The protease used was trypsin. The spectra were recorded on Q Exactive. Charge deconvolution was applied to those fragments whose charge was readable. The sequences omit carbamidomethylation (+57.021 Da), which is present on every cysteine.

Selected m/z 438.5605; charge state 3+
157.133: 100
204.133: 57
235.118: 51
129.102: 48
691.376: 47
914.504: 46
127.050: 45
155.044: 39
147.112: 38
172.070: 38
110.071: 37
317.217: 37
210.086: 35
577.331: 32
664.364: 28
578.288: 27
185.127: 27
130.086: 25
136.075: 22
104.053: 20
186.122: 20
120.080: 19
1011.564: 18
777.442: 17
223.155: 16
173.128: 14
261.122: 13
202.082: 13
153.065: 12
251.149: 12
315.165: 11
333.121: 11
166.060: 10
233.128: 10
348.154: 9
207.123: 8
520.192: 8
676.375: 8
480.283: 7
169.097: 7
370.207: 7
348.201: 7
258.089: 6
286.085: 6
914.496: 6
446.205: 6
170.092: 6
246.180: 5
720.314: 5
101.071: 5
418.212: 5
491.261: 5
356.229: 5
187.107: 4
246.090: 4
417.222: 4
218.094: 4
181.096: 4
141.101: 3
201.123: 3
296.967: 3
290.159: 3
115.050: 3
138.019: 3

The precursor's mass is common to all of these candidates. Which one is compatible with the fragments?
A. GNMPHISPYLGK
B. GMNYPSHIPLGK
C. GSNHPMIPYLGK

Option: A; peptide: GNMPHISPYLGK. Number of matched b and y ions: 10 for A, 4 for B and 5 for C.

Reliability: 99%
Ions assigned:
mz,ion
147.112,y1+
204.133,y2+
317.217,y3+
480.283,y4+
577.331,y5+
664.364,y6+
777.442,y7+
914.504,y8+
1011.564,y9+
172.070,b2+
129.102,y1-H2O+
130.086,y1-NH3+
186.122,y2-H2O+
187.107,y2-NH3+
155.044,b2-NH3+
286.085,b3-NH3+
520.192,b5-NH3+
720.314,b7-NH3+
173.128,internal-IS-CO
201.123,internal-IS
207.123,internal-PH-CO
218.094,internal-NM-CO
223.155,internal-HI-CO
233.128,internal-PY-CO
235.118,internal-PH
246.090,internal-NM
251.149,internal-HI
261.122,internal-PY
348.154,internal-SPY
348.201,internal-PHI
104.053,M immonium
110.071,H immonium
136.075,Y immonium